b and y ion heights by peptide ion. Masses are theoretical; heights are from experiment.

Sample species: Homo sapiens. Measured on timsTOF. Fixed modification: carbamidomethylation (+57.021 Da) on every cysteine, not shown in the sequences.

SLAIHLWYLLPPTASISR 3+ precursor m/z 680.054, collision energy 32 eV
366.206 7245 [y7++]
414.732 9130 [y8++]
492.769 4057 [b8++]
522.303 9999 [b5]
533.304 4421 [y5]
549.311 6957 [b9++]
634.352 3332 [y6]
635.388 5722 [b6]
731.405 4926 [y7]
821.467 4204 [b7]
828.457 7392 [y8]
941.541 4348 [y9]
984.530 4709 [b8]
1097.614 4492 [b9]
1210.698 3623 [b10]

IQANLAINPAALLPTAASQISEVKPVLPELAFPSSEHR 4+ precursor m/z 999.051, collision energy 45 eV
313.187 5893 [b3]
427.230 5180 [b4]
611.351 8124 [b6]
615.284 6161 [y5]
712.337 8212 [y6]
724.435 8568 [b7]
859.406 804 [y7]
930.443 6249 [y8]
1043.527 9999 [y9]
1077.605 5087 [b11]
1211.142 7319 [y22++]
1246.661 2856 [y23++]
1303.773 7143 [b13]
1345.711 3928 [y25++]

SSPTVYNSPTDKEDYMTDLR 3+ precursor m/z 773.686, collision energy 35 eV
288.203 2983 [y2]
403.230 966 [y3]
472.240 2983 [b5]
504.278 1932 [y4]
585.777 3110 [y9++]
635.304 2773 [b6]
635.318 2101 [y5]
742.340 2563 [y12++]
749.346 3235 [b7]
785.856 2732 [y13++]
836.378 1135 [b8]
842.870 3276 [b15++]
842.878 3781 [y14++]
913.408 2479 [y7]
924.409 9999 [y15++]
973.944 1806 [y16++]
1024.468 2898 [y17++]
1042.451 1050 [y8]
1072.970 3823 [b19++]
1072.994 4873 [y18++]
1149.506 1638 [b11]
1277.601 2479 [b12]

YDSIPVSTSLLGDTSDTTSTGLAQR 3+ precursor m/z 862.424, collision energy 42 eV
244.153 3359 [y4++]
366.130 7099 [b3]
374.215 2442 [y3]
487.299 1527 [y4]
525.265 5571 [y10++]
544.320 3510 [y5]
568.781 3054 [y11++]
576.266 8090 [b5]
645.368 9311 [y6]
675.335 1603 [b6]
676.818 3435 [y13++]
705.329 4655 [y14++]
732.400 4350 [y7]
761.871 7558 [y15++]
762.367 2595 [b7]
833.448 3740 [y8]
861.929 9999 [y17++]
863.415 4045 [b8]
912.453 687 [y18++]
934.495 4885 [y9]
950.447 6640 [b9]
1005.503 2824 [y20++]
1049.522 6410 [y10]
1054.029 4809 [y21++]
1110.571 6489 [y22++]
1136.554 4809 [y11]
1352.629 4655 [y13]
1409.650 4274 [y14]

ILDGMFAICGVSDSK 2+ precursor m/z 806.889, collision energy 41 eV
227.175 6303 [b2]
342.202 3125 [b3]
349.172 3230 [y3]
399.224 3332 [b4]
436.204 8437 [y4]
530.264 3020 [b5]
535.272 3020 [y5]
592.294 1979 [y6]
677.333 3386 [b6]
748.370 3801 [b7]
752.324 9999 [y7]
861.454 2031 [b8]
865.408 4582 [y8]
936.445 6093 [y9]
1083.514 3230 [y10]
1214.554 3855 [y11]
1271.576 3488 [y12]
1386.603 2812 [y13]

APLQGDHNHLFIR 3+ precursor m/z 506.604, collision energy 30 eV
288.203 1825 [y2]
400.232 2341 [y6++]
410.240 1150 [b4]
435.271 7616 [y3]
468.762 1983 [y7++]
485.728 2778 [b9++]
526.275 1904 [y8++]
548.355 8886 [y4]
554.786 6430 [y9++]
582.288 1031 [b6]
615.804 2697 [b11++]
618.815 3491 [y10++]
675.357 5317 [y11++]
685.414 9999 [y5]
719.347 3015 [b7]
723.884 2262 [y12++]
799.457 8095 [y6]
936.516 2142 [y7]
1108.565 2778 [y9]
1236.623 2182 [y10]

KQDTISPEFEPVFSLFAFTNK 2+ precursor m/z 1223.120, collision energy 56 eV
580.309 8700 [y5]
586.320 9218 [b5]
673.352 9999 [b6]
899.447 4416 [b8]
927.493 5454 [y8]
1270.683 7143 [y11]
1518.747 9481 [b13]

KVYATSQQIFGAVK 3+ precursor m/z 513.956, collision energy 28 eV
374.240 4843 [y4]
389.708 8124 [b7++]
462.271 3906 [b4]
521.308 4531 [y5]
563.319 9999 [b5]
634.392 6796 [y6]
650.351 5000 [b6]
762.451 7265 [y7]
778.409 9999 [b7]
890.509 3828 [y8]
906.468 3125 [b8]
977.541 3359 [y9]

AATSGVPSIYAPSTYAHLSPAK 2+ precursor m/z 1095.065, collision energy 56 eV
315.203 4770 [y3]
388.183 5595 [b5]
487.251 5414 [b6]
584.304 9999 [b7]
1171.611 3762 [y11]
1242.648 2568 [y12]
1405.711 1926 [y13]

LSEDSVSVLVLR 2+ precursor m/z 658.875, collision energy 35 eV
387.271 5532 [y3]
500.355 8466 [y4]
599.424 7934 [y5]
631.293 5400 [b6]
686.456 7797 [y6]
785.524 2467 [y7]
872.556 9999 [y8]
930.478 2734 [b9]
987.583 3733 [y9]
1116.626 6464 [y10]
1203.658 1333 [y11]